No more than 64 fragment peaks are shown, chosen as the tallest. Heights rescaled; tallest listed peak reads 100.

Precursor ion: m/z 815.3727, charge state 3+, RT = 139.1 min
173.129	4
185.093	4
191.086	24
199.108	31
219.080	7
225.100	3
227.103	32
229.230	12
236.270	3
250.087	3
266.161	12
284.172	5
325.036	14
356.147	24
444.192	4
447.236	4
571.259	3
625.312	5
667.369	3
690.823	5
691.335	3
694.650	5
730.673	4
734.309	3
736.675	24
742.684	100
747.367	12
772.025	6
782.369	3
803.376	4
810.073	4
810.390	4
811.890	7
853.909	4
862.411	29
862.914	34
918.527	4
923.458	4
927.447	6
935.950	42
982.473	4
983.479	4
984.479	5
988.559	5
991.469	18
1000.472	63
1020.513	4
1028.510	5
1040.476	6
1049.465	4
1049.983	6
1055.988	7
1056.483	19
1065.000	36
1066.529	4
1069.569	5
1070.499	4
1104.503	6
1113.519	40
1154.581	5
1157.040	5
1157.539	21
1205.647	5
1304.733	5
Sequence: MSPEEFTEIMNQREQFYHK
P(correct): 0.99
Mods: none
Theoretical neutral mass: 2443.0937 Da
Precursor mass error: +1.1 ppm
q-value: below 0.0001
Stretches of unproven order: N11-F16, H18-K19
Labelled peaks: 742.684 is y17+++; 1000.472 is y15++; 935.950 is y14++; 1113.519 is y17++; 1065.000 is y16++; 862.914 is y13++ M+1; 227.103 is internal PE; 199.108 is internal PE-CO; 862.411 is y13++; 191.086 is a2; 356.147 is internal PEE; 1056.483 is y16-NH3++; 991.469 is y15-H2O++; 266.161 is y2-H2O; 747.367 is y11++; 811.890 is y12++; 1055.988 is y16-H2O++; 219.080 is b2; 927.447 is y14-NH3++; 1104.503 is y17-H2O++; 1157.040 is y18++; 690.823 is y10++; 625.312 is y9++; 284.172 is y2; 447.236 is y3; 853.909 is y13-NH3++; 803.376 is y12-NH3++; 185.093 is internal SP

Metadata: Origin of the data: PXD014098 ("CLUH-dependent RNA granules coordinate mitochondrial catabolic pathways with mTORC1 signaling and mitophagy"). Organism: Mus musculus. Conditions of this sample: material: primary hepatocytes; genotype: liver-specific Cluh knockout. For digestion, trypsin was used. Instrument: Q Exactive (fragmentation by HCD).